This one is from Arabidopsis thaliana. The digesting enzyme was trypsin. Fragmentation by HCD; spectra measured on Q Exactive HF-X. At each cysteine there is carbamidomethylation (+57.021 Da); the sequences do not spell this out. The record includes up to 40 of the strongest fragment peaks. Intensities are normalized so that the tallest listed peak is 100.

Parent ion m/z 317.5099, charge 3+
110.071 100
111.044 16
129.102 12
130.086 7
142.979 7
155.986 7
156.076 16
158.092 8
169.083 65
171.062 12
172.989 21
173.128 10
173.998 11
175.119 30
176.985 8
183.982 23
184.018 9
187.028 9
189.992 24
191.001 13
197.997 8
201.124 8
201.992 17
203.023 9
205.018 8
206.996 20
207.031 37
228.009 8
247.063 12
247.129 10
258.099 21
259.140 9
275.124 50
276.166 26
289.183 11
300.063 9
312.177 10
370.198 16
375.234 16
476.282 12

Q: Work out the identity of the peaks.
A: [(110.071, "imm. H"), (158.092, "y1-NH3"), (175.119, "y1"), (247.129, "a2"), (259.140, "y2-NH3"), (275.124, "b2"), (276.166, "y2"), (370.198, "b3-H2O"), (375.234, "y3"), (476.282, "y4")]

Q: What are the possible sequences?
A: HHLSTVTR
Assignment confidence: very strong

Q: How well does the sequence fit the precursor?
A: Expected m/z 317.5104; deviation -1.6 ppm.

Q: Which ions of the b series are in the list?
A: b2.